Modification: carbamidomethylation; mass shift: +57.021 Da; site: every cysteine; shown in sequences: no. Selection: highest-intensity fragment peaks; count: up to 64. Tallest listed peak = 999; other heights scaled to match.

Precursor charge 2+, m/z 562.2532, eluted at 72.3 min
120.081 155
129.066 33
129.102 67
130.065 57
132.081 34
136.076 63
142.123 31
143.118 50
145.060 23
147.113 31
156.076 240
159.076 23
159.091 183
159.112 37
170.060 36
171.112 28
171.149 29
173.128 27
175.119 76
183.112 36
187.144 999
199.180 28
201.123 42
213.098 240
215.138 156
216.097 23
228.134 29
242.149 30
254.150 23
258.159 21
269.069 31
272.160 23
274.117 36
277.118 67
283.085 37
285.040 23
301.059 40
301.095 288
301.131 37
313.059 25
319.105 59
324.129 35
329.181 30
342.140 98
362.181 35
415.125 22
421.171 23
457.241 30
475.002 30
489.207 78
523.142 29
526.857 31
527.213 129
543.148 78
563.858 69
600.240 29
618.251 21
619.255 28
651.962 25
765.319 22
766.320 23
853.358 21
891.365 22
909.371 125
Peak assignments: 156.076 y(1); 213.098 y(2); 342.140 y(3); 489.207 y(4); 618.251 y(5); 765.319 y(6); 909.371 y(8); 215.138 b(2); 272.160 b(3); 324.129 y(3)-H2O; 600.240 y(5)-H2O; 891.365 y(8)-H2O; 254.150 b(3)-H2O; 187.144 a(2); 143.118 LG-CO internal; 145.060 GS internal; 171.112 LG internal; 277.118 FE internal; 421.171 GSFE internal; 120.081 imm. F
Interpretation: TLGSFEFEGH (confident)
Formula: C51H70N12O17; Calculated mass: 1122.4982 Da; Precursor mass error: -5.6 ppm; Intensity explained: 54%; Bonds covered: 8 of 9; Source protein: Serine/threonine-protein kinase mTOR (MTOR, P42345); Location: 588-597; Organism: Homo sapiens; Order not shown by the fragments: T1-L2

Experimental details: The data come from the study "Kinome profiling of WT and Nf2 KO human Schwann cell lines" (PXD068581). This one is from Homo sapiens. Sample details: strain: hTERT ipn02.3 2lambda Schwann cell line; material: cultured Schwann cells; genotype: NF2 knockout; clone: NF2 knockout clone 3; medium: DMEM with 10% fetal bovine serum; extract: multiplexed kinase inhibitor bead (MIB) enrichment. Proteolysis was carried out with trypsin. Which instrument and fragmentation? Q Exactive HF and HCD.